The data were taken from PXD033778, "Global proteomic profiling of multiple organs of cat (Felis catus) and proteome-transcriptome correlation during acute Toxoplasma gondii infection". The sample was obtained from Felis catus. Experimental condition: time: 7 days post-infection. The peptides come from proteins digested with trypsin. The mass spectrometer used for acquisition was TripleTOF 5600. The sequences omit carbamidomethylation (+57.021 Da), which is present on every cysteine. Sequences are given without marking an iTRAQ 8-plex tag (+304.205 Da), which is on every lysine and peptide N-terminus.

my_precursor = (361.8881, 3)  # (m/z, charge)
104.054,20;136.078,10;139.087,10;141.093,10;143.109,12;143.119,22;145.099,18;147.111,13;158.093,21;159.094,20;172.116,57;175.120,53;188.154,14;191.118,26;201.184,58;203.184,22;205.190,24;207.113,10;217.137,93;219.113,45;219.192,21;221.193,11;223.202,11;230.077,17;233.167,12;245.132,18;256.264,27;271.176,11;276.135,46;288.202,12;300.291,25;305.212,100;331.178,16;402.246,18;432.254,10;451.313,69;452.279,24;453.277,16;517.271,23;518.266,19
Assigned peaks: y1-NH3+ (158.09), y1+ (175.12), y2-NH3+ (271.18), y2+ (288.20), intact tag (305.21), y4+ (432.25)
Best match: LSFSGLR 65%; else LHPSGLR 20%
The fragments do not clearly separate these candidates.
Measured neutral mass: 1082.642 Da